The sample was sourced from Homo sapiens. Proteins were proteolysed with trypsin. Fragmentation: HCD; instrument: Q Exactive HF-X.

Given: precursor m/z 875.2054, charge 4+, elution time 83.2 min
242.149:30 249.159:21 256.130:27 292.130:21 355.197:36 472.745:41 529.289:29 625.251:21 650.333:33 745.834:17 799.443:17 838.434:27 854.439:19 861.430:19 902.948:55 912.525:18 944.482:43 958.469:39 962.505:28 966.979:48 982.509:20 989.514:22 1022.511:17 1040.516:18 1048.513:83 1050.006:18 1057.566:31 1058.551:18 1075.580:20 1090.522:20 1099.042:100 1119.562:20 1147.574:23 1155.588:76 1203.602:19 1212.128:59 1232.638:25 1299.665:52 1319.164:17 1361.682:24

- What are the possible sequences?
  QIVTQYQTIILTYQENLTDLHQYRGPSFK
Probability: 99%

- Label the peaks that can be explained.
  854.439 y7+ | 982.509 y8+ +Q | 1119.562 y9+ +H | 1232.638 y10+ +L | 838.434 y14++ | 902.948 y15++ +E | 966.979 y16++ +Q | 1048.513 y17++ +Y | 1099.042 y18++ +T | 1155.588 y19++ +L | 1212.128 y20++ +I | 1319.164 y22++ +TI | 242.149 b2+ +QI | 861.430 b7+ | 962.505 b8+ +T | 1075.580 b9+ +I | 958.469 y16-NH3++ | 1090.522 y18-NH3++ | 1203.602 y20-NH3++ | 944.482 b8-H2O+ | 1057.566 b9-H2O+ | 1058.551 b9-NH3+ | 292.130 internal QY

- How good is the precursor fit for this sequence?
  Compared with the calculated m/z (875.2070), the error amounts to -1.9 ppm.